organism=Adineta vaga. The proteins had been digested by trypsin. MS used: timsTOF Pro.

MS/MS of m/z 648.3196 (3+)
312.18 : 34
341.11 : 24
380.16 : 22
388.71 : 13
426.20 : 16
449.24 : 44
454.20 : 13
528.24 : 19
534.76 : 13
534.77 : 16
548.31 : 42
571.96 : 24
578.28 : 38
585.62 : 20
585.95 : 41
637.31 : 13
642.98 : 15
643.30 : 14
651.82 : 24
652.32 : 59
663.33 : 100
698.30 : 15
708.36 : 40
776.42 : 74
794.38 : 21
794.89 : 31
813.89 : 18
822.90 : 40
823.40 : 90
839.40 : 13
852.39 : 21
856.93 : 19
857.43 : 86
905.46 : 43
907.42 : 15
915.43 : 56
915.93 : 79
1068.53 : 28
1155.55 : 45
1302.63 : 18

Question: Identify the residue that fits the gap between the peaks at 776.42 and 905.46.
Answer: The residue matching the gap of 129.04 is glutamate (E), residue mass 129.04.

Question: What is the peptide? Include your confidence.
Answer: LGQGGDLFSYEIDVHHR 99%

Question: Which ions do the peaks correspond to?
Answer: [(663.33, "y5"), (915.93, "y16^2 isotope"), (776.42, "y6"), (915.43, "y16^2"), (1155.55, "y9"), (449.24, "y3"), (905.46, "y7"), (548.31, "y4"), (708.36, "y11^2"), (822.90, "y14^2"), (578.28, "y9^2"), (312.18, "y2"), (794.89, "y13^2 isotope"), (1068.53, "y8"), (651.82, "y10^2"), (794.38, "y13^2"), (528.24, "b6"), (1302.63, "y10"), (813.89, "y14-18^2"), (643.30, "y10-17^2"), (388.71, "y6^2"), (534.76, "y8^2")]

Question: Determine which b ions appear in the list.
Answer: b6.

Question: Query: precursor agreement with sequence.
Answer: theoretical_mz=648.3184; error=+1.9 ppm.

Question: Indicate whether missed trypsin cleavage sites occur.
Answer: The peptide contains none.